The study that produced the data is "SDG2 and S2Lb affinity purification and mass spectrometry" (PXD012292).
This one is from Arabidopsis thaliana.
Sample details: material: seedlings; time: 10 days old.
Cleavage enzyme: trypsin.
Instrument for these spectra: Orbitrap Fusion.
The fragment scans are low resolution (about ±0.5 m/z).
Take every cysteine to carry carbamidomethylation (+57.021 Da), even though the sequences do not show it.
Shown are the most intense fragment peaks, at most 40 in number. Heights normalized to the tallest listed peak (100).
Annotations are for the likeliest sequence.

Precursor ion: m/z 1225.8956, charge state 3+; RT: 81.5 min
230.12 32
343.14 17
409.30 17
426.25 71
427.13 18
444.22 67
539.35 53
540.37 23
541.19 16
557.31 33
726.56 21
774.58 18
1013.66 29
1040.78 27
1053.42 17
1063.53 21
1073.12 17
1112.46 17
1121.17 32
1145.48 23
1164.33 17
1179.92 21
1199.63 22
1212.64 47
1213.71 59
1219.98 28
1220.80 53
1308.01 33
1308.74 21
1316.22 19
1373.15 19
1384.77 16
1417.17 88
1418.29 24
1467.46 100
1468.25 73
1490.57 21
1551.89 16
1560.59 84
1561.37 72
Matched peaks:
* 774.58 = y7
* 1212.64 = y12
* 1013.66 = y20^2
* 1373.15 = y26^2
* 1467.46 = y28^2 +TS
* 1560.59 = y29^2 +W
* 1040.78 = y29^3
* 230.12 = b2 +DN
* 343.14 = b3 +L
* 444.22 = b4 +T
* 557.31 = b5 +L
* 426.25 = b4-H2O
* 539.35 = b5-H2O
* 1219.98 = precursor-H2O^3
* 427.13 = b4-H2O isotope
* 540.37 = b5-H2O isotope
Peptide candidates: {"DNLTLWTSDM(ox)QDDVADDIKEAAPAAAKPADEQQS": "90%"}
Modifications: oxidation on M10 | Precursor mass error: +3.3 ppm | Matched intensity: 47% | Observed mass: 3674.665 Da | Order taken from the database: D1-N2, T7-S8, D9-V14, A15-A22, P23-K27, P28-S34